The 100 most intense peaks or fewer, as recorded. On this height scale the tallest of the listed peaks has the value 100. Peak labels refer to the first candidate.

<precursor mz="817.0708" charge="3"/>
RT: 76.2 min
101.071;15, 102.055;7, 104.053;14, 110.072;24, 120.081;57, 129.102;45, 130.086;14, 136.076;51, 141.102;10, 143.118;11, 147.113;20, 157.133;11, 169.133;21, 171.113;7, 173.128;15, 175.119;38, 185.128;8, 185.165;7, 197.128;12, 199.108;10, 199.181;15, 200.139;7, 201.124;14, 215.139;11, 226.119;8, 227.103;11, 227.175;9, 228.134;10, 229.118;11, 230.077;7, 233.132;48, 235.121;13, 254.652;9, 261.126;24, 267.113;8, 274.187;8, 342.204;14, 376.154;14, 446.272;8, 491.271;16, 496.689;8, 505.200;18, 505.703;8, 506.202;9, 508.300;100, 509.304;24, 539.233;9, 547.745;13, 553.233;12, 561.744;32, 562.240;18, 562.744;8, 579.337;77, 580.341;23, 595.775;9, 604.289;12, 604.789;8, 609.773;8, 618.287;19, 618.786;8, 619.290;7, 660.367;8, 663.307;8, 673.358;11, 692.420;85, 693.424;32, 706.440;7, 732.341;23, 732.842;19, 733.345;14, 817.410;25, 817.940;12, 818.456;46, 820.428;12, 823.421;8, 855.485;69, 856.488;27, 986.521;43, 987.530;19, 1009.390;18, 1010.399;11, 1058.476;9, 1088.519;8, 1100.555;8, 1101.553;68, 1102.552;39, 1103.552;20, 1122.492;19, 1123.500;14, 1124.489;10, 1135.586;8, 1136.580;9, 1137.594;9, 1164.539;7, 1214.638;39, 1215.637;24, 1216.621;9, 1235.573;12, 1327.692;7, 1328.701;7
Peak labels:
- 175.119: y(1) +R
- 274.187: y(2) +V
- 508.300: y(4) +PH
- 254.652: y(4)^2
- 579.337: y(5) +A
- 692.420: y(6) +L
- 855.485: y(7) +Y
- 986.521: y(8) +M
- 1101.553: y(9) +D
- 1214.638: y(10) +L
- 261.126: b(2) +M[Oxidation]L
- 376.154: b(3) +D
- 505.200: b(4) +E
- 1009.390: b(8)
- 1122.492: b(9) +L
- 561.744: b(9)^2
- 1235.573: b(10) +L
- 618.287: b(10)^2
- 732.341: b(12)^2 +LD
- 1088.519: b(18)^2
- 491.271: y(4)-NH3
- 197.128: b(2)-CH4SO
- 496.689: b(8)-NH3^2
- 1058.476: b(9)-CH4SO
- 553.233: b(9)-NH3^2
- 609.773: b(10)-NH3^2
- 233.132: a(2)
- 157.133: internal LA-CO
- 185.128: internal LA
- 199.181: internal LL-CO
- 200.139: internal NL-CO
- 201.124: internal LD-CO
- 227.175: internal LL
- 228.134: internal NL
- 229.118: internal LD
- 230.077: internal DN
- 235.121: internal PH
- 342.204: internal LLD
- 102.055: E immonium
- 104.053: M immonium
- 110.072: H immonium
- 136.076: Y immonium
- 506.202: b(4) isotope
- 509.304: y(4) isotope
- 580.341: y(5) isotope
- 618.786: b(10)^2 isotope
- 619.290: b(10)^2 2nd isotope
- 693.424: y(6) isotope
- 732.842: b(12)^2 isotope
- 733.345: b(12)^2 2nd isotope
- 856.488: y(7) isotope
- 987.530: y(8) isotope
- 1010.399: b(8) isotope
- 1102.552: y(9) isotope
- 1103.552: y(9) 2nd isotope
- 1123.500: b(9) isotope
- 1215.637: y(10) isotope
What it could be:
1. M[Oxidation]LDEM[Oxidation]KDNLLLDMYLAPHVR [99%]
PTMs: oxidation on M1 and oxidation on M5 | Theoretical neutral mass: 2448.1851 Da | Precursor error: +2.2 ppm | Backbone bonds with an ion: 14 of 19 | Protein match: COP9 signalosome complex subunit 1 (GPS1, Q13098) | Measured neutral mass: 2448.191 Da | Residues the ladder does not order: M1-L2, M5-N8, P17-H18

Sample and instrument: The sample under study is from Homo sapiens. Sample conditions: strain: VCaP; material: prostate cancer cell line. Proteolysis: trypsin. Spectra from Q Exactive Plus, fragmentation method HCD.